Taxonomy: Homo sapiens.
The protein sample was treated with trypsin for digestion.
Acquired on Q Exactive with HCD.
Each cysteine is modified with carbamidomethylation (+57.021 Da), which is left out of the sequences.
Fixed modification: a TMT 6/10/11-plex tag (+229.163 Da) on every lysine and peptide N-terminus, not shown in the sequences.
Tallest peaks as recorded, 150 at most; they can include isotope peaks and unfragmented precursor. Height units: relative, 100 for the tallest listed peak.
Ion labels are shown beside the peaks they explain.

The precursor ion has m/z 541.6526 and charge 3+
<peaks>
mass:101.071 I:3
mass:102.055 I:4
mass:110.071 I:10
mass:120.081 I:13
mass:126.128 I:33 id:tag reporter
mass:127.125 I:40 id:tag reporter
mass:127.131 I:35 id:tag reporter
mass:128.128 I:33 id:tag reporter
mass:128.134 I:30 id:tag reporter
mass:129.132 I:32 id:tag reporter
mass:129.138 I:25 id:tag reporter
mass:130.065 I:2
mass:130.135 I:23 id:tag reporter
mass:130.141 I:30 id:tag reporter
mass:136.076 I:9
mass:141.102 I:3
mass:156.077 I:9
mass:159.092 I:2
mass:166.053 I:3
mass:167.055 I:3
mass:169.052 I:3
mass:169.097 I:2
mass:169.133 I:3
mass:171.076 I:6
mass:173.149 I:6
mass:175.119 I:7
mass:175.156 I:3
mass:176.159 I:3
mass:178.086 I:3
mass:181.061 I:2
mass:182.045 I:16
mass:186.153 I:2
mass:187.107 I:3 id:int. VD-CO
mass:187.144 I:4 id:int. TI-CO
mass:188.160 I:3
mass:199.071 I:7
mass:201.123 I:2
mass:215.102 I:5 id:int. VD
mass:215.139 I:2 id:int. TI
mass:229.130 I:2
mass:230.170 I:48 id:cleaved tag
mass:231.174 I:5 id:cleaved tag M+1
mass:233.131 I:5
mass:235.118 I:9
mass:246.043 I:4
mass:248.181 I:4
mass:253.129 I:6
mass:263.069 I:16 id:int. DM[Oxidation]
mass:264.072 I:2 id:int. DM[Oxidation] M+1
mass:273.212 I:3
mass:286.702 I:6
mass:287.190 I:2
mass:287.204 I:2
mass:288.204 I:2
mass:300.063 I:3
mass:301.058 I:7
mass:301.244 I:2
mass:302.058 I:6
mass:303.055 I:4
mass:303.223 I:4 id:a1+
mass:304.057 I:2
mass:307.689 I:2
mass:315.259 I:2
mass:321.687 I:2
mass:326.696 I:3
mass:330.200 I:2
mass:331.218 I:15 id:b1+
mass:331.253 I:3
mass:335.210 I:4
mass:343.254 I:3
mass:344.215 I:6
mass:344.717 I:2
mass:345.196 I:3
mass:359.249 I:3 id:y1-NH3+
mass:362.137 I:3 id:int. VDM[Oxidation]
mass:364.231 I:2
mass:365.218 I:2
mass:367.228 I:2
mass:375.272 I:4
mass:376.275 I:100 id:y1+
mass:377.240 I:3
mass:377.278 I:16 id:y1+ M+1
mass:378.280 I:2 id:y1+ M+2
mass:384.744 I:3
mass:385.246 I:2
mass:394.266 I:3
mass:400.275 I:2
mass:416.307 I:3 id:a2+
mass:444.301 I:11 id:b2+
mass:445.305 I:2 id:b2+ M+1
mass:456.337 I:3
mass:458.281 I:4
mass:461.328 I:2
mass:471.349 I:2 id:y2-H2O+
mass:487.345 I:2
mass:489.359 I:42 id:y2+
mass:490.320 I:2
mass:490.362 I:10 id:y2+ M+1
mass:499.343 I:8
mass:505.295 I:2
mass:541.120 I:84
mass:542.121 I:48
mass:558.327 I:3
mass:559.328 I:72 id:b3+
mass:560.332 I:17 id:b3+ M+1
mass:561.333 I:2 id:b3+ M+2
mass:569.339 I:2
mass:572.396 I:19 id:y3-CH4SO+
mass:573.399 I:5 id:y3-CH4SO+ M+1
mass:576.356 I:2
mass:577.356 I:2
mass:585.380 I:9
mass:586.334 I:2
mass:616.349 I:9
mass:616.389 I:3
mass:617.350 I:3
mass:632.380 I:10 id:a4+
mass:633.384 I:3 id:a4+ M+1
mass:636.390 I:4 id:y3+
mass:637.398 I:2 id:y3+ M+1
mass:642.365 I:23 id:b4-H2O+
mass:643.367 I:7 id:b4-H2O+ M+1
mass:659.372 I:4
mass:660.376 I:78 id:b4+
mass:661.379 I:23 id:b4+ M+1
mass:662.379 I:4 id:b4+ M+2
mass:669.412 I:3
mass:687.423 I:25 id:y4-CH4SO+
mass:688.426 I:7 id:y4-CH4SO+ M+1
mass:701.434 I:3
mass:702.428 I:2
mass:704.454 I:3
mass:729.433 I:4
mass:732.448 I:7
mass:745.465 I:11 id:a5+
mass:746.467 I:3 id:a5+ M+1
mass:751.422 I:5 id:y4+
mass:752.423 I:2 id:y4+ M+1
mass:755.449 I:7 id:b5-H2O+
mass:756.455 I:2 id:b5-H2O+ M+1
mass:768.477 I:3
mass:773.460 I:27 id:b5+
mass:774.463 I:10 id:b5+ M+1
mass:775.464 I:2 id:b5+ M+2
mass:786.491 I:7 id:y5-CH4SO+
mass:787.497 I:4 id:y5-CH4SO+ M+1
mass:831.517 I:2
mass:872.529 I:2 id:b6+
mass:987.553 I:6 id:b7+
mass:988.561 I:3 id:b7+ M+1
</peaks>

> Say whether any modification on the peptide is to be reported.
The answer is yes: oxidation on M8.

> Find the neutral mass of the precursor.
The value is 1621.936 Da, the product of (m/z − 1.00728) and 3.

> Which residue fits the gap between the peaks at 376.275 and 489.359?
The residue matching the gap of 113.084 is leucine or isoleucine (L/I), residue mass 113.084.

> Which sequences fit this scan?
TIDTIVDM[Oxidation]IK
Probability: 99%
Not ruled out: none

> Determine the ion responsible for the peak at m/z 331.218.
The peak at m/z 331.218 belongs to b1+, i.e. the first residue (T), charge 1+.

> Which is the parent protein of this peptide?
Collagen alpha-1(VI) chain (COL6A1, P12109), residues 231 to 240.